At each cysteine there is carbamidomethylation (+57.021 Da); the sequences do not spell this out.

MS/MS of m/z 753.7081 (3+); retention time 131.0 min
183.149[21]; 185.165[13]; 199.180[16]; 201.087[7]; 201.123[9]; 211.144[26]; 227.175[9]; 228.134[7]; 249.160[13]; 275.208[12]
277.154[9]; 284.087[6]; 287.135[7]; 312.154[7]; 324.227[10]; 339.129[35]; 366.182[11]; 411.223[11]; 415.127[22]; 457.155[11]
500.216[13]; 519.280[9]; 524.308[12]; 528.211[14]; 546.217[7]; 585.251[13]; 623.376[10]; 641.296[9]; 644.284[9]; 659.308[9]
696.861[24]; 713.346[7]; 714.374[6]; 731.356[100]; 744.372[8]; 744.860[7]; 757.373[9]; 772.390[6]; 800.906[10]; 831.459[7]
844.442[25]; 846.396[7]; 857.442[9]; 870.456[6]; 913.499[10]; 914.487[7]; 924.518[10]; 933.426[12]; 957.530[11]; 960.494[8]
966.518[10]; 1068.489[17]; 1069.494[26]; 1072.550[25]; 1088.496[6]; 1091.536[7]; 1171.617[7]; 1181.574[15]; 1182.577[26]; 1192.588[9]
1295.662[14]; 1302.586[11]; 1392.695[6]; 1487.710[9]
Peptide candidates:
  EN[Deamidated]GMIIINSDVDIIPDEDKK (0.95)
Mods: deamidation on N2; Elemental formula: C96H159N23O37S; Calculated mass: 2258.0988 Da; Mass error: +1.6 ppm; Explained intensity: 43%; Backbone bonds with an ion: 10 of 19; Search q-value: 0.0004; Species: Aquifex aeolicus; Stretches of unproven order: E1-I5, N8-D10, P15-D16, E17-D18
Peak annotations:
183.149[21] = ?; 185.165[13] = ?; 199.180[16] = ?; 201.087[7] = ?; 201.123[9] = ?; 211.144[26] = ?; 227.175[9] = ?; 228.134[7] = ?; 249.160[13] = ?; 275.208[12] = y2
277.154[9] = ?; 284.087[6] = b3-H2O; 287.135[7] = ?; 312.154[7] = ?; 324.227[10] = internal IIP; 339.129[35] = ?; 366.182[11] = y6²⁺; 411.223[11] = ?; 415.127[22] = b4-H2O; 457.155[11] = internal PDED
500.216[13] = ?; 519.280[9] = y4; 524.308[12] = ?; 528.211[14] = b5-H2O; 546.217[7] = b5; 585.251[13] = internal PDEDK; 623.376[10] = ?; 641.296[9] = b6-H2O; 644.284[9] = ?; 659.308[9] = b6
696.861[24] = ?; 713.346[7] = y6-H2O; 714.374[6] = ?; 731.356[100] = y6; 744.372[8] = y13²⁺; 744.860[7] = ?; 757.373[9] = ?; 772.390[6] = b7; 800.906[10] = y14²⁺; 831.459[7] = ?
844.442[25] = y7; 846.396[7] = ?; 857.442[9] = y15²⁺; 870.456[6] = ?; 913.499[10] = ?; 914.487[7] = ?; 924.518[10] = ?; 933.426[12] = ?; 957.530[11] = y8; 960.494[8] = ?
966.518[10] = ?; 1068.489[17] = ?; 1069.494[26] = ?; 1072.550[25] = y9; 1088.496[6] = b10; 1091.536[7] = ?; 1171.617[7] = y10; 1181.574[15] = ?; 1182.577[26] = ?; 1192.588[9] = ?
1295.662[14] = ?; 1302.586[11] = b12; 1392.695[6] = ?; 1487.710[9] = y13

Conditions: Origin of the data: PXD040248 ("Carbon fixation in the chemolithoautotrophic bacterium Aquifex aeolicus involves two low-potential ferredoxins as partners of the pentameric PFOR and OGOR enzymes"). Sample species: Aquifex aeolicus. The sample: strain: VF5; material: cells; medium: SME mineral medium with thiosulfate under H2/CO2; time: late exponential phase; extract: total protein extract (5% SDS), S-Trap digestion. Proteins were cut into peptides with trypsin. Instrument: Q Exactive; fragmentation: HCD.